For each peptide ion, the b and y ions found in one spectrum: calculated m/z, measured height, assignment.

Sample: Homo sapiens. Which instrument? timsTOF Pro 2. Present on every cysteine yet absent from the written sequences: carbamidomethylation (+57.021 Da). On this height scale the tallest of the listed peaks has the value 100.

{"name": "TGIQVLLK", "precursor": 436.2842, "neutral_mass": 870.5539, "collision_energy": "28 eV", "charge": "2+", "x": [272.160, 373.281, 400.219, 472.349, 499.287, 600.408, 612.372, 713.492, 725.456, 770.513], "i": [35, 53, 20, 36, 41, 100, 35, 39, 24, 70], "annotation": ["b3", "y3", "b4", "y4", "b5", "y5", "b6", "y6", "b7", "y7"]}

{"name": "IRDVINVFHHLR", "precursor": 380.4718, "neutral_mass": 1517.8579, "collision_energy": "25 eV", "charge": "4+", "x": [281.664, 288.203, 385.219, 404.732, 405.745, 425.262, 461.754, 484.288, 562.321, 597.372, 709.389, 711.415, 808.458, 922.501], "i": [22, 15, 100, 24, 2, 12, 35, 52, 19, 14, 30, 32, 12, 15], "annotation": ["y4^2+", "y2", "b3", "y6^2+", "b7^2+", "y3", "y7^2+", "b4", "y4", "b5", "y5", "b6", "y6", "y7"]}

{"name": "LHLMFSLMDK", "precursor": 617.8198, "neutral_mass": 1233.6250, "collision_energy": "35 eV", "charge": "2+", "x": [251.150, 495.275, 506.264, 593.296, 642.343, 729.375, 740.365, 842.459, 871.405, 984.489, 1088.527, 1121.548], "i": [70, 64, 60, 36, 51, 54, 34, 35, 100, 60, 6, 34], "annotation": ["b2", "b4", "y4", "y5", "b5", "b6", "y6", "b7", "y7", "y8", "b9", "y9"]}

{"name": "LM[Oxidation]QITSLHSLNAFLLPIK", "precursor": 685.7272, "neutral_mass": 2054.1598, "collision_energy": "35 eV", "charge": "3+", "x": [357.250, 389.185, 470.334, 502.269, 570.808, 583.418, 603.317, 730.486, 736.882, 777.456, 793.424, 803.433, 833.998, 898.027, 898.492, 915.566, 940.492, 971.545, 1028.650, 1115.682, 1252.741], "i": [41, 64, 63, 36, 45, 33, 63, 42, 97, 100, 43, 34, 54, 59, 25, 25, 36, 47, 59, 66, 44], "annotation": ["y3", "b3", "y4", "b4", "b10^2+", "y5", "b5", "y6", "b13^2+", "y14^2+", "b14^2+", "b7", "y15^2+", "y16^2+", "b16^2+", "y8", "b8", "y17^2+", "y9", "y10", "y11"]}

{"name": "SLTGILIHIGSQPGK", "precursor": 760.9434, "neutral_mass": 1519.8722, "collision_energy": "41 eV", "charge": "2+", "x": [301.187, 359.193, 429.246, 472.277, 516.278, 573.299, 585.361, 686.383, 698.445, 823.442, 835.504, 936.526, 948.588, 1005.609, 1049.610, 1092.641, 1162.694, 1219.716, 1220.700, 1320.763], "i": [64, 43, 27, 26, 25, 83, 63, 77, 14, 100, 87, 44, 32, 24, 49, 18, 14, 32, 40, 8], "annotation": ["y3", "b4", "y4", "b5", "y5", "y6", "b6", "y7", "b7", "y8", "b8", "y9", "b9", "b10", "y10", "b11", "y11", "y12", "b12", "y13"]}

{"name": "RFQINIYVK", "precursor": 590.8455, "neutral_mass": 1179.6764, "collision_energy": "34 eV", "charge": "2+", "x": [246.181, 409.245, 432.235, 545.319, 636.372, 659.362, 772.446, 935.510, 1024.583, 1034.578], "i": [49, 30, 55, 47, 32, 50, 53, 100, 30, 84], "annotation": ["y2", "y3", "b3", "b4", "y5", "b5", "b6", "b7", "y8", "b8"]}

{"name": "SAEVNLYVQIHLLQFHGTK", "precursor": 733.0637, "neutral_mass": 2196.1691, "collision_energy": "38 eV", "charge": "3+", "x": [288.119, 359.188, 387.187, 442.241, 501.230, 589.309, 597.343, 614.314, 661.372, 710.907, 717.368, 777.378, 792.438, 830.452, 848.980, 878.475, 906.002, 943.536, 955.536, 1020.057, 1055.576, 1080.595, 1117.589, 1193.679, 1321.738], "i": [32, 52, 54, 5, 54, 21, 60, 60, 49, 48, 30, 45, 100, 45, 45, 36, 86, 40, 56, 47, 39, 22, 30, 25, 43], "annotation": ["b3", "y6^2+", "b4", "y4", "b5", "y5", "y10^2+", "b6", "y11^2+", "y12^2+", "y6", "b7", "y13^2+", "y7", "y14^2+", "b15^2+", "y15^2+", "y8", "y16^2+", "y17^2+", "y18^2+", "y9", "b10", "y10", "y11"]}

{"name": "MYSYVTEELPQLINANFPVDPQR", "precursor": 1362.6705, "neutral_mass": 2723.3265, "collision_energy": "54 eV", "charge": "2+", "x": [400.230, 515.257, 614.326, 644.275, 711.378, 745.323, 858.447, 972.490, 1003.408, 1043.527, 1116.492, 1157.570, 1270.654, 1454.687, 1567.771, 1608.849], "i": [87, 47, 77, 71, 100, 65, 91, 66, 74, 56, 21, 23, 50, 42, 26, 13], "annotation": ["y3", "y4", "y5", "b5", "y6", "b6", "y7", "y8", "b8", "y9", "b9", "y10", "y11", "b12", "b13", "y14"]}

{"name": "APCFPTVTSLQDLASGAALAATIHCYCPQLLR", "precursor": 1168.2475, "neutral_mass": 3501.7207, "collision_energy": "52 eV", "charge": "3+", "x": [329.128, 476.196, 573.249, 674.297, 773.365, 786.429, 874.413, 949.492, 961.445, 1074.529, 1093.564, 1109.523, 1215.107, 1246.582, 1271.649, 1317.614, 1359.666, 1365.689, 1415.223, 1460.714, 1465.747, 1514.273, 1531.751, 1551.728, 1587.807], "i": [40, 90, 86, 52, 68, 70, 87, 59, 96, 44, 45, 12, 81, 20, 9, 41, 48, 62, 60, 36, 100, 87, 30, 61, 38], "annotation": ["b3", "b4", "b5", "b6", "b7", "y6", "b8", "y7", "b9", "b10", "y20^2+", "y8", "y22^2+", "y9", "y23^2+", "b12", "y10", "y25^2+", "y26^2+", "y11", "y27^2+", "y28^2+", "y12", "b29^2+", "y29^2+"]}

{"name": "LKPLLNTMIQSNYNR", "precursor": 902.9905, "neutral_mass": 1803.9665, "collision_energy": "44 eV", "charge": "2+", "x": [289.162, 452.323, 565.407, 566.268, 653.300, 679.450, 780.498, 781.359, 894.443, 911.538, 1024.622, 1025.483, 1126.531, 1240.574, 1353.658, 1563.795], "i": [100, 64, 84, 97, 52, 56, 60, 57, 88, 98, 60, 84, 82, 65, 31, 67], "annotation": ["y2", "b4", "b5", "y4", "y5", "b6", "b7", "y6", "y7", "b8", "b9", "y8", "y9", "y10", "y11", "y13"]}

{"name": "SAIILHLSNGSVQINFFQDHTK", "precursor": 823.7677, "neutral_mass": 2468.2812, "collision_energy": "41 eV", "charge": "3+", "x": [248.160, 272.160, 385.219, 385.245, 498.329, 500.246, 547.304, 575.288, 596.838, 628.305, 635.388, 639.317, 660.867, 688.852, 717.409, 732.367, 748.472, 760.878, 775.373, 817.900, 835.504, 861.416, 917.958, 922.442, 949.547, 986.487, 1006.568, 1036.485, 1043.029, 1043.042, 1093.600, 1099.571, 1149.569, 1191.632, 1192.668, 1277.627, 1320.727, 1376.696], "i": [24, 48, 28, 36, 45, 8, 40, 39, 31, 34, 38, 47, 41, 41, 35, 41, 25, 31, 100, 79, 37, 43, 14, 65, 34, 46, 27, 43, 24, 57, 43, 39, 27, 10, 34, 4, 32, 9], "annotation": ["y2", "b3", "y3", "b4", "b5", "y4", "b11^2+", "y9^2+", "b12^2+", "y5", "b6", "y10^2+", "b13^2+", "y11^2+", "b14^2+", "y12^2+", "b7", "y13^2+", "y6", "y14^2+", "b8", "y15^2+", "y16^2+", "y7", "b9", "y17^2+", "b10", "y8", "y18^2+", "b19^2+", "b11", "y19^2+", "y9", "y21^2+", "b12", "y10", "b13", "y11"]}

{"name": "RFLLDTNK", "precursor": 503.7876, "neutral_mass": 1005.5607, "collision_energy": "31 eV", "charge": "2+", "x": [362.203, 417.261, 530.345, 590.314, 645.372, 746.420, 850.467, 860.462], "i": [89, 66, 100, 49, 65, 64, 81, 83], "annotation": ["y3", "b3", "b4", "y5", "b5", "b6", "y7", "b7"]}

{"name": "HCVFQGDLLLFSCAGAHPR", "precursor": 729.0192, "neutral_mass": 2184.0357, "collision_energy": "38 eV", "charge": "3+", "x": [272.172, 298.097, 422.674, 428.198, 501.732, 537.289, 544.234, 608.326, 665.834, 728.872, 729.314, 768.357, 844.341, 855.389, 957.425, 957.443, 1002.457, 1070.509, 1183.593, 1228.625, 1577.724], "i": [85, 45, 100, 72, 74, 50, 48, 61, 54, 61, 17, 51, 47, 35, 37, 51, 86, 23, 25, 21, 6], "annotation": ["y2", "b2", "b7^2+", "y8^2+", "y9^2+", "y5", "b4", "y6", "b11^2+", "y13^2+", "b6", "y7", "b7", "y8", "b8", "b17^2+", "y9", "b9", "b10", "y11", "b13"]}